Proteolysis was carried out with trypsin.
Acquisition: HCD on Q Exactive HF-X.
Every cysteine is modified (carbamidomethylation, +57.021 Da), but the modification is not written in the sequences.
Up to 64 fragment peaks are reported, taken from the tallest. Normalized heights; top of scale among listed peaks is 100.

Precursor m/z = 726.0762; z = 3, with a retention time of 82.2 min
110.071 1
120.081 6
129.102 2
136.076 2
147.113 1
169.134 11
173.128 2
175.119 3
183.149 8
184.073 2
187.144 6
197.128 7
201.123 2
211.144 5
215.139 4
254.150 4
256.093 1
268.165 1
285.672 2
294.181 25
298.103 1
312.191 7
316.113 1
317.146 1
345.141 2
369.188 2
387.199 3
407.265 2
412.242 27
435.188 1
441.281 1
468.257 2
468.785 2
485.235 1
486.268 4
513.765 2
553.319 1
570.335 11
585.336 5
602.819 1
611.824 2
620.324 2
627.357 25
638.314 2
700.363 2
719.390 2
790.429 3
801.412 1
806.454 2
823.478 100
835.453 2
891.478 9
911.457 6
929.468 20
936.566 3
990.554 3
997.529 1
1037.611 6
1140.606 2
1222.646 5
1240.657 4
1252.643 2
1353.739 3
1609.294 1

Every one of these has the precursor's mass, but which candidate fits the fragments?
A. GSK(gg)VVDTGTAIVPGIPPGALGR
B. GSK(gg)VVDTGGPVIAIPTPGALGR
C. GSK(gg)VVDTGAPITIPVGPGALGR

Answer: C (GSK(gg)VVDTGAPITIPVGPGALGR).

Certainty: 99%
Assigned peaks:
PV-CO internal: 169.134
y1: 175.119
PI-CO internal: 183.149
IT-CO internal: 187.144
PV internal: 197.128
PI internal: 211.144
IT internal: 215.139
PVG internal: 254.150
y6++: 285.672
PIT-H2O internal: 294.181
PIT internal: 312.191
DTGA internal: 345.141
b3-H2O: 369.188
b3: 387.199
y9++: 412.242
K(gg)VV internal: 441.281
b4-H2O: 468.257
y10++: 468.785
b4: 486.268
b10++: 513.765
y6: 570.335
b5: 585.336
b12-H2O++: 611.824
y7: 627.357
b6: 700.363
b7: 801.412
y9-NH3: 806.454
y9: 823.478
b9-H2O: 911.457
b9: 929.468
y10: 936.566
y11: 1037.611
b12-H2O: 1222.646
b12: 1240.657
b13: 1353.739